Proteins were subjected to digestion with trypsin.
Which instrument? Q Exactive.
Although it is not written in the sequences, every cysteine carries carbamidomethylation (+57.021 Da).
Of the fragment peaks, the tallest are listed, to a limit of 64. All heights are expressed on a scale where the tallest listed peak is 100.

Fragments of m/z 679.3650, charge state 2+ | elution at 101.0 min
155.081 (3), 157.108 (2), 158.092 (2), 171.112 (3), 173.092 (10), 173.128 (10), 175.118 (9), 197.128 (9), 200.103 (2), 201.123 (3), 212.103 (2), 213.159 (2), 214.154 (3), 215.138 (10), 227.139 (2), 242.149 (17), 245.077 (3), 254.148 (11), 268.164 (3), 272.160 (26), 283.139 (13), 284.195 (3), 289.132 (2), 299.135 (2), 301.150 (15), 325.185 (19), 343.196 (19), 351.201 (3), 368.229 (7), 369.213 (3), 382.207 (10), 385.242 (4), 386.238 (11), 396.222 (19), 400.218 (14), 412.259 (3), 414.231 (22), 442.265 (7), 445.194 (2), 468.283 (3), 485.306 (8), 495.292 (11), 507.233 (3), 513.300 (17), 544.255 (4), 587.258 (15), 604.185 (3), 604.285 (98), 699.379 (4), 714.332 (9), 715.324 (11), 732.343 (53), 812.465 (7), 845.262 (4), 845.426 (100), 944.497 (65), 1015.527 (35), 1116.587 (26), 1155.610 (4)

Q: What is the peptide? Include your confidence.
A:
1) AGITAVIQPGGSMR - confident

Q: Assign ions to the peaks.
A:
- 175.12: y1+ +R
- 507.23: y5+
- 604.29: y6+ +P
- 732.34: y7+ +Q
- 845.43: y8+ +I
- 944.50: y9+ +V
- 1015.53: y10+ +A
- 1116.59: y11+ +T
- 242.15: b3+ +AGI
- 343.20: b4+ +T
- 414.23: b5+ +A
- 513.30: b6+ +V
- 157.11: y1-H2O+
- 158.09: y1-NH3+
- 289.13: y2-NH3+
- 587.26: y6-NH3+
- 714.33: y7-H2O+
- 325.19: b4-H2O+
- 396.22: b5-H2O+
- 495.29: b6-H2O+
- 214.15: a3+
- 386.24: a5+
- 485.31: a6+
- 155.08: int(PG)
- 171.11: int(GI)
- 173.09: int(TA)
- 197.13: int(IT-H2O)
- 212.10: int(PGG)
- 213.16: int(VI)
- 215.14: int(IT)
- 254.15: int(GIT-H2O)
- 272.16: int(GIT)
- 283.14: int(QPG)
- 284.20: int(AVI)
- 299.14: int(PGGS)
- 385.24: int(ITAV)

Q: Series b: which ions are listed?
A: b3, b4, b5 and b6.

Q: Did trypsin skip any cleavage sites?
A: Zero.

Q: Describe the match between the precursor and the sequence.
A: Against the calculated m/z of 679.3665, the error is -2.2 ppm.